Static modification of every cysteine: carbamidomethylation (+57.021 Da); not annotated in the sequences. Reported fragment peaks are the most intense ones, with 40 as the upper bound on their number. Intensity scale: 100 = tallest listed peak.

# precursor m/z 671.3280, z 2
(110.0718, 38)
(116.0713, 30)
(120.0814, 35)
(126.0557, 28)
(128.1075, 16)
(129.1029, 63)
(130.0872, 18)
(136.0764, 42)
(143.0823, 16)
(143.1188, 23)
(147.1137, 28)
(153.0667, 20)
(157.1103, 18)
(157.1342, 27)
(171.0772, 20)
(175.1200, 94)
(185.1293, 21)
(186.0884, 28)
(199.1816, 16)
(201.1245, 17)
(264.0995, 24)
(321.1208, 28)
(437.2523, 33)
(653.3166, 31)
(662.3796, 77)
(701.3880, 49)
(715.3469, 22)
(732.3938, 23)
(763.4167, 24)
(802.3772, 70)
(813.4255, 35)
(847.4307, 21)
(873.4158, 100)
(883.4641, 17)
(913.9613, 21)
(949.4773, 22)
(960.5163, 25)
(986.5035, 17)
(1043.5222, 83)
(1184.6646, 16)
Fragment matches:
mz,ion
175.1200,y1
437.2523,y3
715.3469,y5
802.3772,y6
873.4158,y7
986.5035,y8
1043.5222,y9
171.0772,b1
157.1103,y1-H2O
143.0823,a1
136.0764,immonium Y
Proposed peptide: [+42.0106]-QQGLASYDYVR, very likely, 85% / other, long shot, 15%
PTMs: acetylation on the N-terminus; Mass error: +4.0 ppm; Matched intensity: 38%; Backbone bonds with an ion: 8 of 10; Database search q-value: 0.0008; Protein match: Plectin (PLEC, Q15149); Protein's organism: Homo sapiens; Precursor neutral mass: 1340.641 Da

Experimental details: Material from Homo sapiens was analysed. Sample conditions: material: integrin adhesion complexes from keratinocytes; time: 72 h culture; extract: DTBP-crosslinked integrin adhesion complex isolation, in-gel trypsin digestion. For digestion, trypsin was used. Acquisition was done on Q Exactive HF.